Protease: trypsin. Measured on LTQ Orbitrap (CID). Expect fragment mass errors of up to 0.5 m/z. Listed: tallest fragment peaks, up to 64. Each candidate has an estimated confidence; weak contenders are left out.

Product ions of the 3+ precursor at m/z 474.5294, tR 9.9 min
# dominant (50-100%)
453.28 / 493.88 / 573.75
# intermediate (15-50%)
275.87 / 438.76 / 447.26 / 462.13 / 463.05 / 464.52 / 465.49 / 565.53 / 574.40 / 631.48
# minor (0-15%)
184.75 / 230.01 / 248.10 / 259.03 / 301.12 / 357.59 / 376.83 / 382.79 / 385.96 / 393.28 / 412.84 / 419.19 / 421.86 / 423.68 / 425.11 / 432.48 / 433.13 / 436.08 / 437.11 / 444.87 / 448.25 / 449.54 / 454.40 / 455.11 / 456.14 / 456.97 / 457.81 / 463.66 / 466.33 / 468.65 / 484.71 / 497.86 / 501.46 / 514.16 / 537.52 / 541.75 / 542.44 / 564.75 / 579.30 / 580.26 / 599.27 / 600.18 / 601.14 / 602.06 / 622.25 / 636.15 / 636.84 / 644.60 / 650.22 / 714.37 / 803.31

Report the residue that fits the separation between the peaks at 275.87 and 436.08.
Delta = 160.21; match: cysteine (C) with carbamidomethylation (residue mass 160.03).

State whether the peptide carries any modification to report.
Yes. To be listed: carbamidomethylation on C1, carbamidomethylation on C3 and oxidation on M11.

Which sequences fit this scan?
C(cam)DC(cam)GSQLHAAM(ox)R
Probability: 0.99

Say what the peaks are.
248.10 (a2); 275.87 (b2); 301.12 (y5++); 357.59 (y6++); 393.28 (y3); 436.08 (b3); 437.11 (b3 isotope); 447.26 (y4-NH3); 448.25 (y4-NH3 isotope); 493.88 (y9++); 573.75 (y10++); 601.14 (y5); 602.06 (y5 isotope); 631.48 (y11++); 714.37 (y6)

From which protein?
Riboflavin biosynthesis protein RibBA (ribBA, B2UNE8), residues 272 to 283.